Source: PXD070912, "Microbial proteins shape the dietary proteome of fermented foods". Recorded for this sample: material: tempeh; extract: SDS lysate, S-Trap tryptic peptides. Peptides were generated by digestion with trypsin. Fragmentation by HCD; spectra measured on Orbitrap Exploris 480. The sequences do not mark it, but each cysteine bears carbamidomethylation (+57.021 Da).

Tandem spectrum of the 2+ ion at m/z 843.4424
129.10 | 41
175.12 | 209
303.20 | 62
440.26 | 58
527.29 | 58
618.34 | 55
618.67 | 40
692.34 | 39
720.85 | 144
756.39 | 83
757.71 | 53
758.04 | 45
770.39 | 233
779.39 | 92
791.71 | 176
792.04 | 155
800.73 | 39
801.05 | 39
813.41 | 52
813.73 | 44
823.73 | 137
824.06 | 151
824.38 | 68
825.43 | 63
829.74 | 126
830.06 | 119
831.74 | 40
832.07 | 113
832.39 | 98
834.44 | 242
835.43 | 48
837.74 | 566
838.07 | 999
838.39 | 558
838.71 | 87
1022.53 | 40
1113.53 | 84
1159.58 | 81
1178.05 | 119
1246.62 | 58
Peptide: SRVGFSTSSLHSHGVK
Confidence in the match: 0.90
Modified residues: none | Formula: C72H116N24O23 | Monoisotopic mass: 1684.8645 Da | Cleavages seen: 6 of 15 | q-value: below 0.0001 | Precursor neutral mass: 1684.870 Da
Annotated peaks: 303.20 is y3 | 440.26 is y4 | 527.29 is y5 | 1022.53 is b10 | 1159.58 is b11 | 1246.62 is b12 | 692.34 is b13^2+ | 720.85 is b14^2+ | 770.39 is b15^2+ | 129.10 is y1-H2O | 834.44 is prec-H2O^2+